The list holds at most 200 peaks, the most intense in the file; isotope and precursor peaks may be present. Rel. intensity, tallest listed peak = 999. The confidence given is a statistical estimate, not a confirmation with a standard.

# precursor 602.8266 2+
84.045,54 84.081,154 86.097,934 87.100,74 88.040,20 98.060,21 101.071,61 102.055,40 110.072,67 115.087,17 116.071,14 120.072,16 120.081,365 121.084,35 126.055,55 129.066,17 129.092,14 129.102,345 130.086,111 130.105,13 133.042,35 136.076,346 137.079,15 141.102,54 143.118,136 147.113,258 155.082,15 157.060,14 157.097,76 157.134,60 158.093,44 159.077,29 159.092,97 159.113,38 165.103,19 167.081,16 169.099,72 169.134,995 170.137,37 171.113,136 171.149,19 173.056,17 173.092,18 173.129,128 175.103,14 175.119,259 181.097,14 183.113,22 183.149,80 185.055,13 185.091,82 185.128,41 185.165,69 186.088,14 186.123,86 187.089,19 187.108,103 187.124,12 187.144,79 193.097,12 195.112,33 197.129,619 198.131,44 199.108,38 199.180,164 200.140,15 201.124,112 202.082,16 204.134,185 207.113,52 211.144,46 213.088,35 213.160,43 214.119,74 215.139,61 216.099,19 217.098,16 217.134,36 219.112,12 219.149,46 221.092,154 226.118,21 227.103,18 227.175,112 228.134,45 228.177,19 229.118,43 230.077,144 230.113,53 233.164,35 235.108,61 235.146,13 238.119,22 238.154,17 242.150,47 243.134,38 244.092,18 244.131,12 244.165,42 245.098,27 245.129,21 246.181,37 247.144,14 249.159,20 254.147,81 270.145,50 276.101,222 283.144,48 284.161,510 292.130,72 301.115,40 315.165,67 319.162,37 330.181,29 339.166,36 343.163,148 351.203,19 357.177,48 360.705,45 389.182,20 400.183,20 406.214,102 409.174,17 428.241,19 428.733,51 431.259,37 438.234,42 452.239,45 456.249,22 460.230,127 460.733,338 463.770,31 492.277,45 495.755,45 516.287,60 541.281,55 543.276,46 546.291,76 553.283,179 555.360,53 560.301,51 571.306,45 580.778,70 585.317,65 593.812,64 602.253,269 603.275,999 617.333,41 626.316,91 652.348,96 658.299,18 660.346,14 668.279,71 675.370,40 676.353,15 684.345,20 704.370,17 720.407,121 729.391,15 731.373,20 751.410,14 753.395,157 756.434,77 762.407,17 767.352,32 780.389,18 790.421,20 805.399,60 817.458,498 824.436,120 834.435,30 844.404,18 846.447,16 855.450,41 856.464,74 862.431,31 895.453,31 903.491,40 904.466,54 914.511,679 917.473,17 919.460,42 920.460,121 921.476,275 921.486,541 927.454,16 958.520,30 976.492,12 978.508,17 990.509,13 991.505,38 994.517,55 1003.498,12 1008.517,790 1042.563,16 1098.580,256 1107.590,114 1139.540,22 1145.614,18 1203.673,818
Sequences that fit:
- PVSPATVFC(cam)VK (high, 99%)
Elemental formula: C55H89N13O15S
Theoretical neutral mass: 1203.6322 Da
Intensity explained: 32%
Bonds covered: 10 of 10
Measured neutral mass: 1203.639 Da
Termini: one end was not made by the enzyme
Order taken from the database: none
Assigned peaks: 169.13 -> a2 | 1008.52 -> y9 | 197.13 -> b2 | 921.49 -> y8 | 284.16 -> b3 | 120.08 -> Imm-F | 129.10 -> y1-H2O | 147.11 -> y1 | 553.28 -> y4 | 753.40 -> y6 | 84.08 -> Imm-K-NH3 | 824.44 -> y7 | 1107.59 -> y10 | 130.09 -> y1-NH3 | 406.21 -> y3 | 652.35 -> y5 | 593.81 -> precursor-H2O++ | 904.47 -> y8-NH3 | 270.15 -> internal PAT | 357.18 -> internal SPAT | 495.76 -> y9-H2O++ | 452.24 -> y8-H2O++ | 198.13 -> b2 M+1 | 991.51 -> y9-NH3 | 170.14 -> a2 M+1 | 246.18 -> y2 | 133.04 -> Imm-C(cam) | 121.08 -> Imm-F M+1 | 389.18 -> y3-NH3 | 990.51 -> y9-H2O | 130.11 -> y1-H2O M+1

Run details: Species: Arabidopsis thaliana. Digestion was done with trypsin. MS/MS acquired on Q Exactive HF. Processing: isotope clusters collapsed and converted to charge 1; other peaks left as measured.